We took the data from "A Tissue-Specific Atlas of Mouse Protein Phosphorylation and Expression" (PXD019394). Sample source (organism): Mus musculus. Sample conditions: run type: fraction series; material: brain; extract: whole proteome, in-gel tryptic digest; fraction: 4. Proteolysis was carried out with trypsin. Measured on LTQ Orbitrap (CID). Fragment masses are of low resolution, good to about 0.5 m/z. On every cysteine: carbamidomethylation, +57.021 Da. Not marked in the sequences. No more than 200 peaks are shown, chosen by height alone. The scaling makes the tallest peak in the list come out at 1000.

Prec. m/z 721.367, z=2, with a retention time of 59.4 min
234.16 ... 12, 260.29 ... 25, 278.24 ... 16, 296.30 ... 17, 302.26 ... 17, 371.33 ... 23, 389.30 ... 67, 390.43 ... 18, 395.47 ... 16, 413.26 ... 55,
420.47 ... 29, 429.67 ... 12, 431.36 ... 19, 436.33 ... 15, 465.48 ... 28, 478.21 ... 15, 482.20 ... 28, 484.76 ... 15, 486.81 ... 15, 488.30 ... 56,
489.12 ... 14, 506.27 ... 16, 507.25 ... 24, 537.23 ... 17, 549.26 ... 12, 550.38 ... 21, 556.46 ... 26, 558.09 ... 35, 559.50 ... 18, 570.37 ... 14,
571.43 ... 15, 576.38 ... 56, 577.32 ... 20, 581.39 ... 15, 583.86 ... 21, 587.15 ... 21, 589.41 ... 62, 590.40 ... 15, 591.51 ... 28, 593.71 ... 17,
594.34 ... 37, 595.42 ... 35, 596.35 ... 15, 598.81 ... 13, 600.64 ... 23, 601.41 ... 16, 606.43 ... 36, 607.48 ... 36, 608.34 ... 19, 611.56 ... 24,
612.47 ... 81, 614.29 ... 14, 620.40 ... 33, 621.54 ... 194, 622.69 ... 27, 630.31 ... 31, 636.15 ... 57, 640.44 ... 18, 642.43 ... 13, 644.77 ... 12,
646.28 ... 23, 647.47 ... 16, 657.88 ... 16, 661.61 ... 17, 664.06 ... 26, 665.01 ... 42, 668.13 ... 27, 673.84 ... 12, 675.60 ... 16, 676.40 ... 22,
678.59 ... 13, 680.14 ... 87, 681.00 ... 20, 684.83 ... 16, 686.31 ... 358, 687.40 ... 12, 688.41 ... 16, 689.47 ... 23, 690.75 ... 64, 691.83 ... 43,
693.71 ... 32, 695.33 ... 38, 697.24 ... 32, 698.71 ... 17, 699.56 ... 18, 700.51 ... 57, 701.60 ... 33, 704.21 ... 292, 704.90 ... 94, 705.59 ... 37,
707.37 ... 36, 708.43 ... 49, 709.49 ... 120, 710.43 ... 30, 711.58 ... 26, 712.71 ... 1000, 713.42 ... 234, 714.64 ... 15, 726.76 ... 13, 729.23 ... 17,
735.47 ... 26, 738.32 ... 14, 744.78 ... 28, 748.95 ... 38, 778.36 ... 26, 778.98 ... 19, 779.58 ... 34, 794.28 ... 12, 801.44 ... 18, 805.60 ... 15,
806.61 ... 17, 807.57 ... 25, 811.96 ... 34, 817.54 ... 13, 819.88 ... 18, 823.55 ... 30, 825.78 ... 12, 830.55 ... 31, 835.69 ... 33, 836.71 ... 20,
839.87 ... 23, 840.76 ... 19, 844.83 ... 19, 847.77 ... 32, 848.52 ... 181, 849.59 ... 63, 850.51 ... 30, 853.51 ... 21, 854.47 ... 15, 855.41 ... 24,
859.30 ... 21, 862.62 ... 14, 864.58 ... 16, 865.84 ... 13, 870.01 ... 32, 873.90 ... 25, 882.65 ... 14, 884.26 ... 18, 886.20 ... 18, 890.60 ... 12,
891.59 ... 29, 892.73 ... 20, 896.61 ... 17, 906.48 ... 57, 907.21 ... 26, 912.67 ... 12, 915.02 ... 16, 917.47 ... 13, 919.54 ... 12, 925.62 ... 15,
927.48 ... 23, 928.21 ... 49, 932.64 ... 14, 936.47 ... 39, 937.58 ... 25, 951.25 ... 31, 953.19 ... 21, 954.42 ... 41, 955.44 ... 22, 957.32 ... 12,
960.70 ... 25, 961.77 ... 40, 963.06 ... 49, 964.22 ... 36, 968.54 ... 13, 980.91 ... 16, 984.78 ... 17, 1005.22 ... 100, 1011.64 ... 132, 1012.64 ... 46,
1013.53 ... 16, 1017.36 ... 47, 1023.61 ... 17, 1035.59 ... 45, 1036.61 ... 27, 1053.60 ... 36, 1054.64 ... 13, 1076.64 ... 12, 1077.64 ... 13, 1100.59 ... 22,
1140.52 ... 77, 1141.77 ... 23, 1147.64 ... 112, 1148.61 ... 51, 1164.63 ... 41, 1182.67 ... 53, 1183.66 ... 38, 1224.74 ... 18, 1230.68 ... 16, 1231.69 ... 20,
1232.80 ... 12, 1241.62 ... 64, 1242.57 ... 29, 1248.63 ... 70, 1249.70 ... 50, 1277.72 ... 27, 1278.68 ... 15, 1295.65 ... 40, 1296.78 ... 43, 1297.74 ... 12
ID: SLTEYMQTVELK
Certainty: near certain
Modified residues: none
Chemical formula: C63H104N14O22S
Monoisotopic mass: 1440.7170 Da
Intensity explained: 35%
Source protein: Kinesin heavy chain isoform 5A (Kif5a, P33175)
Protein positions: 642-653
Taxon: Mus musculus
Measured neutral mass: 1440.719 Da
Order not shown by the fragments: S1-L2, M6-Q7
Interpreted peaks: y2 at 260.29 | y3 at 389.30 | y3 iso1 at 390.43 | b4-H2O at 413.26 | y4 at 488.30 | y4 iso1 at 489.12 | b5-H2O at 576.38 | b5-H2O iso1 at 577.32 | y5 at 589.41 | y5 iso1 at 590.40 | b5 at 594.34 | y10-H2O²⁺ at 612.47 | y10²⁺ at 621.54 | b6-H2O at 707.37 | precursor-H2O²⁺ at 712.71 | y7 at 848.52 | y7 iso1 at 849.59 | b7 at 853.51 | b8-H2O at 936.47 | b8-H2O iso1 at 937.58 | b8 at 954.42 | b8 iso1 at 955.44 | y8 at 1011.64 | y8 iso1 at 1012.64 | b9-H2O at 1035.59 | b9 at 1053.60 | b9 iso1 at 1054.64 | y9 at 1140.52 | b10-H2O at 1164.63 | b10 at 1182.67 | b10 iso1 at 1183.66 | y10 at 1241.62 | y10 iso1 at 1242.57 | b11-H2O at 1277.72 | b11 at 1295.65